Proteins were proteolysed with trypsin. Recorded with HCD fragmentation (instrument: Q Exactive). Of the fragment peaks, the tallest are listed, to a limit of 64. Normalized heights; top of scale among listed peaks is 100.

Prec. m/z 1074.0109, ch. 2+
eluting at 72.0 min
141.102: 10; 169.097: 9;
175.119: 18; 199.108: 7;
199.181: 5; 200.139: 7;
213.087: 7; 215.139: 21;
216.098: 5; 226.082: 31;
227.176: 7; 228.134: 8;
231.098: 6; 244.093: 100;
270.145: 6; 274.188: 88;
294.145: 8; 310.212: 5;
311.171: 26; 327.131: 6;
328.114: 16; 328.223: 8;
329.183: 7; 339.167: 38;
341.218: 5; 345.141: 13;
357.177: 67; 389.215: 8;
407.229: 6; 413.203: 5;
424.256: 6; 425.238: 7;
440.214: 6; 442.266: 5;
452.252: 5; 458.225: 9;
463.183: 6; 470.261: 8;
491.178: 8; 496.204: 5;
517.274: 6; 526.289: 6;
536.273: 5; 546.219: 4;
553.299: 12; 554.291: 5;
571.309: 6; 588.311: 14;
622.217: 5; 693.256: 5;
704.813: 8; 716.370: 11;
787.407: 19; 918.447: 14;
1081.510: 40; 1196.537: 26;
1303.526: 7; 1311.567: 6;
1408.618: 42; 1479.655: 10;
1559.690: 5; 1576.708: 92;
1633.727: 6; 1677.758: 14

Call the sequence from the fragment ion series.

Precursor neutral mass is 2146.007 Da (m/z 1074.0109, charge state 2+).

From the C-terminus, the y series, with water plus one proton (19.018) as its origin:
y1 175.119: +156.101 = R
y2 274.188: +99.069 = V
y3 389.215: +115.027 = D
y4 517.274: +128.059 = Q
y5 588.311: +71.037 = A
y6 716.370: +128.059 = Q
y7 787.407: +71.037 = A
y8 918.447: +131.040 = M
y9 1081.510: +163.063 = Y
y10 1196.537: +115.027 = D
y11 1311.567: +115.030 = D
y12 1408.618: +97.051 = P
y13 1479.655: +71.037 = A
y14 1576.708: +97.053 = P
y15 1677.758: +101.050 = T
From the final y ion to the whole peptide (MH+): 469.26 = a gap (residues unknown)

b series | from N-terminus | start H+ (1.007):
b2 244.093: +243.086 = a gap that may be D + Q, or E + N, or G + W (this step gives no order)
b3 357.177: +113.084 = L/I
b4 470.261: +113.084 = L/I
b5 571.309: +101.048 = T

Partial sequence: [243.086 Da]LLTPAPDDYMAQAQDVR. Each L may be isoleucine.

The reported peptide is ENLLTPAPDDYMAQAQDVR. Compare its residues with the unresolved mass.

243.086: EN, 243.086 by calculation
The whole peptide comes to 2146.000 Da, against 2146.007 measured.

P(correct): 0.99
Identified fragments: 175.119 [y1 +R], 274.188 [y2 +V], 389.215 [y3 +D], 517.274 [y4 +Q], 588.311 [y5 +A], 716.370 [y6 +Q], 787.407 [y7 +A], 918.447 [y8 +M], 1081.510 [y9 +Y], 1196.537 [y10 +D], 1311.567 [y11 +D], 1408.618 [y12 +P], 704.813 [y12(2+)], 1479.655 [y13 +A], 1576.708 [y14 +P], 1677.758 [y15 +T], 244.093 [b2 +EN], 357.177 [b3 +L], 470.261 [b4 +L], 571.309 [b5 +T], 226.082 [b2-H2O], 339.167 [b3-H2O], 452.252 [b4-H2O], 553.299 [b5-H2O], 216.098 [a2], 329.183 [a3], 442.266 [a4], 141.102 [int. PA-CO], 169.097 [int. PA], 199.108 [int. TP], 199.181 [int. LL-CO], 200.139 [int. NL-CO], 213.087 [int. PD], 215.139 [int. LT], 227.176 [int. LL], 228.134 [int. NL], 270.145 [int. TPA], 310.212 [int. LLT-H2O], 328.114 [int. PDD], 328.223 [int. LLT], 341.218 [int. NLL], 491.178 [int. PDDY], 496.204 [int. PAPDD], 622.217 [int. PDDYM], 693.256 [int. PDDYMA]